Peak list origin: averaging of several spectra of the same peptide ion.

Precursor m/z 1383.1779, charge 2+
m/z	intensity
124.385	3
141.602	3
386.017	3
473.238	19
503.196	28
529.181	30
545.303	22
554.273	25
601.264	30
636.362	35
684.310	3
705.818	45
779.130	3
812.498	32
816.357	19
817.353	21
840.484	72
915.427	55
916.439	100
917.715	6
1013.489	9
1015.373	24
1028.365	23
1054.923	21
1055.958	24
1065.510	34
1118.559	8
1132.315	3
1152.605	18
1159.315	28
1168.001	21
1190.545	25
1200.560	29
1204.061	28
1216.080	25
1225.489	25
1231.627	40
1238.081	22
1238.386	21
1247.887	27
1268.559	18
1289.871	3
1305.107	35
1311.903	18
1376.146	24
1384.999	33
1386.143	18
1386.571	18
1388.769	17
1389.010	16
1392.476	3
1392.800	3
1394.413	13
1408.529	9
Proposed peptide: KQESVEDVPC[+57.0215]GNTVAMVGLDQFITK
Probability: 60%
Other contenders: none close
Matched peaks:
* 473.24 = b4
* 554.27 = b5-H2O
* 636.36 = y5
* 684.31 = b6-NH3
* 816.36 = b7
* 915.43 = b8
* 1065.51 = b20^2
* 1190.55 = y22^2

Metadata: The sample is from Zea mays. Fragmentation | CID.